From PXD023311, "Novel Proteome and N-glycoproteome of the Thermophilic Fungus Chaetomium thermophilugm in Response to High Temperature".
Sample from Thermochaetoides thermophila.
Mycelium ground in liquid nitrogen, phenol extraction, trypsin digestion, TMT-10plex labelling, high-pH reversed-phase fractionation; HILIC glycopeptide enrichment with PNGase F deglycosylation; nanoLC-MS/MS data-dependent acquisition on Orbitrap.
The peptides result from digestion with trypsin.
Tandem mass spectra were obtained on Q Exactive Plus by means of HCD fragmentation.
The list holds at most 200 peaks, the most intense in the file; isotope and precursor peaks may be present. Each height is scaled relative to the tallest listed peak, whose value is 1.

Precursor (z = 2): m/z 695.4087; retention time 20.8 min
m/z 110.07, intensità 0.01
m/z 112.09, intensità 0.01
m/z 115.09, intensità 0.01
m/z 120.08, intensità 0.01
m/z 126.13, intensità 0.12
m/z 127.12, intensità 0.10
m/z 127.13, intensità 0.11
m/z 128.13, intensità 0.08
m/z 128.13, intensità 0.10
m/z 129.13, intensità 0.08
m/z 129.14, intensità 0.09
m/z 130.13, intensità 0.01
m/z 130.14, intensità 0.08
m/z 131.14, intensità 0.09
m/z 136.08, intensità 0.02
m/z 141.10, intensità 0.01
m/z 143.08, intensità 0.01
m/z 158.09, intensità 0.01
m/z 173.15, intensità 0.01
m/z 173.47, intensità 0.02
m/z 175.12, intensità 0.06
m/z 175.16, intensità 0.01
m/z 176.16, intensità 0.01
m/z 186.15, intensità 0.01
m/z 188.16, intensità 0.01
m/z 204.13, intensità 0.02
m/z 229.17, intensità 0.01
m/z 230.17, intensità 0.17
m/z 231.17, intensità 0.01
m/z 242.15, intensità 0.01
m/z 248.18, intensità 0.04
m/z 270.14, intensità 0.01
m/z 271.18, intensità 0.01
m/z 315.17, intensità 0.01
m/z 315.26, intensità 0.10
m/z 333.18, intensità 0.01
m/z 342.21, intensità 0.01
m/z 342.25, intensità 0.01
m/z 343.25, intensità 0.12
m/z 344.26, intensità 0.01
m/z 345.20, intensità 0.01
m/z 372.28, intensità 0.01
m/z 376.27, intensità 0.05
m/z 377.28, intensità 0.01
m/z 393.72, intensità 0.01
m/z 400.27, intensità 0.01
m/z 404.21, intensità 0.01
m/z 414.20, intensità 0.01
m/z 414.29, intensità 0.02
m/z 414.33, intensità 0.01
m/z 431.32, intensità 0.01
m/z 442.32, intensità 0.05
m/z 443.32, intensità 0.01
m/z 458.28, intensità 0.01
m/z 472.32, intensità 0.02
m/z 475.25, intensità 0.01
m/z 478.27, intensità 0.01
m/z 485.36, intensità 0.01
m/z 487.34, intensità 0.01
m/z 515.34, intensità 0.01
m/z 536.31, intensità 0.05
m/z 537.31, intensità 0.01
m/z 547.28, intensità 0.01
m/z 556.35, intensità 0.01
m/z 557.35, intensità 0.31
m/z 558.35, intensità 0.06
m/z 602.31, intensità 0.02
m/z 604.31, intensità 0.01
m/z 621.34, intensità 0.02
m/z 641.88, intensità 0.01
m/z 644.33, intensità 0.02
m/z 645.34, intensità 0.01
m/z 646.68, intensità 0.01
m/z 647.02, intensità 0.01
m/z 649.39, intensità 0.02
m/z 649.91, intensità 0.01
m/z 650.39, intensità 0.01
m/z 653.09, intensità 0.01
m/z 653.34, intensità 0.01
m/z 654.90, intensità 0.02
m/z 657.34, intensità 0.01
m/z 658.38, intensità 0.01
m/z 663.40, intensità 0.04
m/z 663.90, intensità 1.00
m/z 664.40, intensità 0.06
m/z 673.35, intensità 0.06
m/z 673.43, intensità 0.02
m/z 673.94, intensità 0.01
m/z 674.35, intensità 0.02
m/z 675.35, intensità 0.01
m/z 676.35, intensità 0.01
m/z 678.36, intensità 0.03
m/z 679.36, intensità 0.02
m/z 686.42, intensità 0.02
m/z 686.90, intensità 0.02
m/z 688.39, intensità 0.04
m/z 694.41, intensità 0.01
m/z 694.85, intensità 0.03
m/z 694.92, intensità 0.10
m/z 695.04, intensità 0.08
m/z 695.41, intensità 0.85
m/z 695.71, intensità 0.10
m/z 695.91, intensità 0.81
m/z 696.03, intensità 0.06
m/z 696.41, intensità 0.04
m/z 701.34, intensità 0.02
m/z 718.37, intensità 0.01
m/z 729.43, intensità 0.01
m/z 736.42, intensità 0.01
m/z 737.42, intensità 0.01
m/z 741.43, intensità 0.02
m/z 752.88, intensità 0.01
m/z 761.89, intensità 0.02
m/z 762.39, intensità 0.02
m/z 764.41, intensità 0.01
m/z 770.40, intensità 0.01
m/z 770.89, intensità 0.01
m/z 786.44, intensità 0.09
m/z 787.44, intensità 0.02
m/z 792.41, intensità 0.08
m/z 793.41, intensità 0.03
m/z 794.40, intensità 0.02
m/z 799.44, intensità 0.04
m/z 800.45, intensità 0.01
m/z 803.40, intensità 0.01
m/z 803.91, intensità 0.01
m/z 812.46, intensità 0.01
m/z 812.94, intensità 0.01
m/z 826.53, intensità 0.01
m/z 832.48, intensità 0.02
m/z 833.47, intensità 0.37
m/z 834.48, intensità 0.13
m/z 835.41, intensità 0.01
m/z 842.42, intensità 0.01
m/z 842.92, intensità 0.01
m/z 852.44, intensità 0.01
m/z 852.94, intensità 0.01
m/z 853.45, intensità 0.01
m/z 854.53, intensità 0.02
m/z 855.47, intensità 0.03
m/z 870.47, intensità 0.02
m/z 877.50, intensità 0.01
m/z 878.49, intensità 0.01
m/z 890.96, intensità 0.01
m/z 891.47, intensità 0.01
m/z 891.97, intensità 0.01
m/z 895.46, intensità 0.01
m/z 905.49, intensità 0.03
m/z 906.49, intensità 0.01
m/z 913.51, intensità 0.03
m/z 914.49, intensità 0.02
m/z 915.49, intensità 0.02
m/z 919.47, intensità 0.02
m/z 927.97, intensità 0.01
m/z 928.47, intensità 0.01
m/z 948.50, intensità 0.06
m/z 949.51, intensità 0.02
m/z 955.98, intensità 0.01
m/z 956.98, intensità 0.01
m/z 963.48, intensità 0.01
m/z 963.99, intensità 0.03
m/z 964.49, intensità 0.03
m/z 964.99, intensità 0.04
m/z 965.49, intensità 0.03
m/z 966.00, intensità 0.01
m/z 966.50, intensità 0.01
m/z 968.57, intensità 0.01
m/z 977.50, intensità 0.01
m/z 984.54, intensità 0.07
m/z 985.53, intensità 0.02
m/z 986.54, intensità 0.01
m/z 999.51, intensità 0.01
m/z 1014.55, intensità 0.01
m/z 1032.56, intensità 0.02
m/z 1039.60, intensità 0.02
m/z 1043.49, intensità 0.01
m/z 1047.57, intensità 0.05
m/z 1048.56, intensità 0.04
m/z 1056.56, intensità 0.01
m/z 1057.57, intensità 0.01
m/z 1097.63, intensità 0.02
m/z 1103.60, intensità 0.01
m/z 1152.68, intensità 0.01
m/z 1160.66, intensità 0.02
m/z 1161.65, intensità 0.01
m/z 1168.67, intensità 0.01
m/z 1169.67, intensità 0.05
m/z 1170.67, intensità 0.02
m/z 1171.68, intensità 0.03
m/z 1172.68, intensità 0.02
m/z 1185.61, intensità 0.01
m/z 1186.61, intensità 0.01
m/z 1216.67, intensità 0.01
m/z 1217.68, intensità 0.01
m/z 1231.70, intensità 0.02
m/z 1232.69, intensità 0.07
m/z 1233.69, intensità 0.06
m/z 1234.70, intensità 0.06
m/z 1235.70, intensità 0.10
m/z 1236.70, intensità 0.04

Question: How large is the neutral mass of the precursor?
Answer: By the relation M = (m/z − 1.00728) × 2, M is 1388.803 Da.

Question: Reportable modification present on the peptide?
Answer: Yes, namely a TMT 6/10/11-plex tag on the N-terminus, carbamidomethylation on C7 and a TMT 6/10/11-plex tag on K8.

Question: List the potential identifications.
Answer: (+229.16)-LVDPSIC(+57.02)K(+229.16)
Estimated confidence: confident

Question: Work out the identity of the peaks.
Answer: 126.13: reporter ion, 127.12: reporter ion, 127.13: reporter ion, 128.13: reporter ion, 128.13: reporter ion, 129.13: reporter ion, 129.14: reporter ion, 130.13: reporter ion, 130.14: reporter ion, 131.14: reporter ion, 230.17: cleaved tag, 231.17: cleaved tag isotope, 315.26: a1, 343.25: b1, 344.26: b1 isotope, 376.27: y1, 377.28: y1 isotope, 414.33: a2, 442.32: b2, 443.32: b2 isotope, 536.31: y2, 537.31: y2 isotope, 557.35: b3, 558.35: b3 isotope, 649.39: y3, 650.39: y3 isotope, 686.90: parent-17^2, 695.41: parent^2, 736.42: y4, 737.42: y4 isotope, 741.43: b5, 833.47: y5, 834.48: y5 isotope, 948.50: y6, 949.51: y6 isotope, 1014.55: b7, 1047.57: y7

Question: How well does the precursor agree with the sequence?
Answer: With a calculated m/z of 695.4124, the error comes to -5.4 ppm.

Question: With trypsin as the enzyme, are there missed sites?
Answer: No.

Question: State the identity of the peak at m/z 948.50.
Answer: It is y6 at m/z 948.50: the last 6 residues (DPSICK), charge 1+.

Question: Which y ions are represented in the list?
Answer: y1, y2, y3, y4, y5, y6 and y7.